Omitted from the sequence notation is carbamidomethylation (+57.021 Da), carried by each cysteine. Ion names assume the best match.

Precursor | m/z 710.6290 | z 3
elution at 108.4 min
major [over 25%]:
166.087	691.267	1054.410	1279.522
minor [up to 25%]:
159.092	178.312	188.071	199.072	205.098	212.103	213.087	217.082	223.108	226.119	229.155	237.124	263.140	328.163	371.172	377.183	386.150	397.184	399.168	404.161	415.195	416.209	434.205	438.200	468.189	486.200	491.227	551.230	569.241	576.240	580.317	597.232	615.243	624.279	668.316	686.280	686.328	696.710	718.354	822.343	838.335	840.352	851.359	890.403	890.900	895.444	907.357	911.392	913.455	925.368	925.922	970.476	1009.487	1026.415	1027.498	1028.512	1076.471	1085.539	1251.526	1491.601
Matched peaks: 166.087 (y1), 237.124 (y2), 851.359 (y7), 1076.471 (y9), 416.209 (b3), 576.240 (b4), 691.267 (b5), 838.335 (b6), 925.368 (b7), 1054.410 (b8), 1279.522 (b10), 1491.601 (b12), 907.357 (b7-H2O), 1026.415 (a8), 1251.526 (a10), 199.072 (int. SE-H2O), 213.087 (int. PD), 217.082 (int. SE), 226.119 (int. PQ), 399.168 (int. PDW), 438.200 (int. PQPD), 486.200 (int. PDWS), 615.243 (int. PDWSE), 624.279 (int. PQPDW), 686.280 (int. PDWSEA), 159.092 (imm W)
Ranking:
* RCVCN[Deamidated]FSEPQPDWSEAF	99%
PTMs: deamidation on N5; Monoisotopic mass: 2128.8619 Da; Matched intensity: 58%; Bond coverage: 10 of 16; Protein: Monocyte differentiation antigen CD14 (CD14, P08571); Protein positions: 33-49; Taxon: Homo sapiens; Precursor neutral mass: 2128.865 Da

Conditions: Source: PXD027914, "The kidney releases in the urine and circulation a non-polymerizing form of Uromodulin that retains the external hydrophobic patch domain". The sample originates from Homo sapiens. Recorded for this sample: method: Orbitrap Fusion Lumos, chymotrypsin digest, EThcD. The peptides come from proteins digested with chymotrypsin. Fragmentation technique: HCD.